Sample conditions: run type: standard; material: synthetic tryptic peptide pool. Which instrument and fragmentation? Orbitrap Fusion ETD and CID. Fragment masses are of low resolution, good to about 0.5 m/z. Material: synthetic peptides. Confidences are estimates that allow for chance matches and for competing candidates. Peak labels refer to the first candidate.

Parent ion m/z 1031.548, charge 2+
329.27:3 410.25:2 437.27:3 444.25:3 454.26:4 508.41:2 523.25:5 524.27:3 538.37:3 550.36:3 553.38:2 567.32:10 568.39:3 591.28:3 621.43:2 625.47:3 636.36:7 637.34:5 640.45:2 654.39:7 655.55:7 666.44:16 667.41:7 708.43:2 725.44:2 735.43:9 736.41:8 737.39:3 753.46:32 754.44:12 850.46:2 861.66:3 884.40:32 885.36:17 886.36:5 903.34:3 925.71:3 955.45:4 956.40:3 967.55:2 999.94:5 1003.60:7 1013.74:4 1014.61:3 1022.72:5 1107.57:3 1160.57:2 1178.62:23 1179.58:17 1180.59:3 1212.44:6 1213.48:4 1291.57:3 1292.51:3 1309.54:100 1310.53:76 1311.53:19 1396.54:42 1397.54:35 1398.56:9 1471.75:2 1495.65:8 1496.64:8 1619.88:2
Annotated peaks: y3 +GPR 329.27 | y4 +N(+0.98) 444.25 | y5 +M(+15.99) 591.28 | y8 +PPV 884.40 | y9 +A 955.45 | y11 +PC(+57.02) 1212.44 | y12 +P 1309.54 | y13 +S 1396.54 | y14 +V 1495.65 | b4 454.26 | b5 +L 567.32 | b6 +V 666.44 | b7 +S 753.46 | b8 +P 850.46 | b10 +PC(+57.02) 1107.57 | b11 +A 1178.62 | b14 +PPV 1471.75 | y12-H2O 1291.57 | y12-NH3 1292.51 | b4-NH3 437.27 | b5-NH3 550.36 | b7-H2O 735.43 | b11-H2O 1160.57 | a7 725.44 | b5 13C 568.39 | b6 13C 667.41 | b7 13C 754.44 | y8 13C 885.36 | y9 13C 956.40 | b11 13C 1179.58 | y11 13C 1213.48 | y12 13C 1310.53 | y13 13C 1397.54 | y14 13C 1496.64
Call: LVQLLVSPPC(+57.02)APPVM(+15.99)N(+0.98)GPR
Reliability: firm
Could also be: none
Modifications: carbamidomethylation on C10, oxidation on M15 and deamidation on N16
Calculated monoisotopic mass: 2061.0751 Da
Bonds covered: 10 of 18
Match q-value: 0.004
Order not shown by the fragments: L1-L4, P9-C10, P12-V14, G17-R19